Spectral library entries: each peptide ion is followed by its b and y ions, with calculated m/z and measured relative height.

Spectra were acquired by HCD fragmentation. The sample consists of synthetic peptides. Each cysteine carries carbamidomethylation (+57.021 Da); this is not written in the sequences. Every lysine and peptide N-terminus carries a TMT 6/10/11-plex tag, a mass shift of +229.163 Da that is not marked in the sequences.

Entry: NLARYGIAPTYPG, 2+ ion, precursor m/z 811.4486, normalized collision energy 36
<pre>
MZ = 173.092, h = 999, assignment = y2
MZ = 336.155, h = 180, assignment = y3
MZ = 344.213, h = 100, assignment = b1
MZ = 452.764, h = 50, assignment = b6++
MZ = 457.297, h = 50, assignment = b2
MZ = 509.306, h = 110, assignment = b7++
MZ = 528.334, h = 40, assignment = b3
MZ = 534.256, h = 40, assignment = y5
MZ = 544.824, h = 240, assignment = b8++
MZ = 593.351, h = 180, assignment = b9++
MZ = 643.875, h = 529, assignment = b10++
MZ = 684.435, h = 30, assignment = b4
MZ = 725.406, h = 230, assignment = b11++
MZ = 773.933, h = 30, assignment = b12++
MZ = 904.520, h = 20, assignment = b6
MZ = 1017.604, h = 60, assignment = b7
MZ = 1088.641, h = 150, assignment = b8
MZ = 1165.600, h = 30, assignment = y11
MZ = 1278.684, h = 30, assignment = y12
MZ = 1286.742, h = 100, assignment = b10
MZ = 1449.805, h = 70, assignment = b11
</pre>

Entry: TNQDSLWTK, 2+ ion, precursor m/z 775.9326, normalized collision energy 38
<pre>
MZ = 331.218, h = 360, assignment = b1
MZ = 376.276, h = 669, assignment = y1
MZ = 445.261, h = 280, assignment = b2
MZ = 477.323, h = 739, assignment = y2
MZ = 573.319, h = 170, assignment = b3
MZ = 663.403, h = 549, assignment = y3
MZ = 688.346, h = 999, assignment = b4
MZ = 775.378, h = 509, assignment = b5
MZ = 863.519, h = 480, assignment = y5
MZ = 888.462, h = 440, assignment = b6
MZ = 978.546, h = 120, assignment = y6
MZ = 1074.542, h = 180, assignment = b7
MZ = 1106.604, h = 40, assignment = y7
MZ = 1175.589, h = 60, assignment = b8
MZ = 1220.647, h = 90, assignment = y8
</pre>

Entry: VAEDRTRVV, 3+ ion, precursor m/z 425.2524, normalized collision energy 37
<pre>
MZ = 118.086, h = 200, assignment = y1
MZ = 217.155, h = 70, assignment = y2
MZ = 315.706, h = 709, assignment = y5++
MZ = 329.239, h = 779, assignment = b1
MZ = 373.219, h = 959, assignment = y6++
MZ = 400.276, h = 999, assignment = b2
MZ = 400.727, h = 170, assignment = b5++
MZ = 437.741, h = 60, assignment = y7++
MZ = 451.251, h = 130, assignment = b6++
MZ = 473.259, h = 280, assignment = y8++
MZ = 474.303, h = 440, assignment = y4
MZ = 529.318, h = 849, assignment = b3
MZ = 578.835, h = 20, assignment = b8++
MZ = 644.345, h = 350, assignment = b4
MZ = 901.494, h = 20, assignment = b6
</pre>